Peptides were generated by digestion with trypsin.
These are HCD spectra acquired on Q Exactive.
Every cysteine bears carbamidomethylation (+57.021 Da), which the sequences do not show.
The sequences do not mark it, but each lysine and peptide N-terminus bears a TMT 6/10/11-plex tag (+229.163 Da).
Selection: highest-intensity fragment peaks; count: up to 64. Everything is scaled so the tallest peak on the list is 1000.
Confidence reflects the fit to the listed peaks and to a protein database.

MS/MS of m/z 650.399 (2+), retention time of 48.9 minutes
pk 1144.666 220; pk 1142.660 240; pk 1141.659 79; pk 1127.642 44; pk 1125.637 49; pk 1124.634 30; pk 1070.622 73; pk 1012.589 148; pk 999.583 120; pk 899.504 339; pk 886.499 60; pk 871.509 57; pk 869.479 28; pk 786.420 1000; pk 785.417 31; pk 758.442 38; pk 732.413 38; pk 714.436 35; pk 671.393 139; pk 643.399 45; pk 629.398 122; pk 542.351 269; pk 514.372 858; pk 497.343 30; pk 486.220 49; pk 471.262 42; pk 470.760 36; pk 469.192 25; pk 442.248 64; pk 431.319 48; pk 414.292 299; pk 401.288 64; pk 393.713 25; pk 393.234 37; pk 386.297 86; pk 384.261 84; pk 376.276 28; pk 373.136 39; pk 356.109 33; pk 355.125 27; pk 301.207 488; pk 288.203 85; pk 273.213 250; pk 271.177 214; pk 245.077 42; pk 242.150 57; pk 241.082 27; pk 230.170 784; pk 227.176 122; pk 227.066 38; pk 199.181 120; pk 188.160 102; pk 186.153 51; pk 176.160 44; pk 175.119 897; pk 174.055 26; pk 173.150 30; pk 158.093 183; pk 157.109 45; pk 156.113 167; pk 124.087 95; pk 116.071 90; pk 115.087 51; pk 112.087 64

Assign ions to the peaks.
imm. R-NH3 (112.087), y(1)-H2O (157.109), y(1)-NH3 (158.093), y(1) (175.119), internal IL-CO (199.181), internal ED-H2O (227.066), internal IL (227.176), tag ion (230.170), internal LQ (242.150), internal ED (245.077), y(2)-NH3 (271.177), a(1) (273.213), y(2) (288.203), b(1) (301.207), internal QED-H2O (355.125), internal QED (373.136), y(3)-NH3 (384.261), a(2) (386.297), y(3) (401.288), b(2) (414.292), internal LQED (486.220), y(4)-NH3 (497.343), y(4) (514.372), b(3) (542.351), y(5) (629.398), a(4) (643.399), b(4) (671.393), y(6) (758.442), b(5) (786.420), y(7)-NH3 (869.479), a(6) (871.509), y(7) (886.499), b(6) (899.504), y(8) (999.583), b(7) (1012.589)

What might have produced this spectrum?
ALQEDILLR 99%